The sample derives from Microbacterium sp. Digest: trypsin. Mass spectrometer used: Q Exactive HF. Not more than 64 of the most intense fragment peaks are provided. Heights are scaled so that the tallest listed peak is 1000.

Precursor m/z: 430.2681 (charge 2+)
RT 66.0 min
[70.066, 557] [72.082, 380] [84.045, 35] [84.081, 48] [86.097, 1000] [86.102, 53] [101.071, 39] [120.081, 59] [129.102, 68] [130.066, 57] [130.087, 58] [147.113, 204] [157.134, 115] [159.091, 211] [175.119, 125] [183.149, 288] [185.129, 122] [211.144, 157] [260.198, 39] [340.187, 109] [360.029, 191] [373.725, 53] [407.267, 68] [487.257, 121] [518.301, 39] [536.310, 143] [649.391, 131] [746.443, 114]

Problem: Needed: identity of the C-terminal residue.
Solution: Lysine, symbol K.

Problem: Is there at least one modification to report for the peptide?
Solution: No, none.

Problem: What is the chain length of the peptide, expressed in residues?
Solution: 7 residues.

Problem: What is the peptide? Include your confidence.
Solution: LPIEFLK - 0.99

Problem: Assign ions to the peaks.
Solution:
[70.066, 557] [P immonium] [72.082, 380] [?] [84.045, 35] [E-H2O immonium] [84.081, 48] [K-NH3 immonium] [86.097, 1000] [L/I immonium] [86.102, 53] [?] [101.071, 39] [?] [120.081, 59] [F immonium] [129.102, 68] [y1-H2O] [130.066, 57] [?] [130.087, 58] [y1-NH3] [147.113, 204] [y1] [157.134, 115] [?] [159.091, 211] [?] [175.119, 125] [?] [183.149, 288] [a2] [185.129, 122] [?] [211.144, 157] [b2] [260.198, 39] [y2] [340.187, 109] [internal-PIE] [360.029, 191] [?] [373.725, 53] [y6(2+)] [407.267, 68] [y3] [487.257, 121] [internal-PIEF] [518.301, 39] [y4-H2O] [536.310, 143] [y4] [649.391, 131] [y5] [746.443, 114] [y6]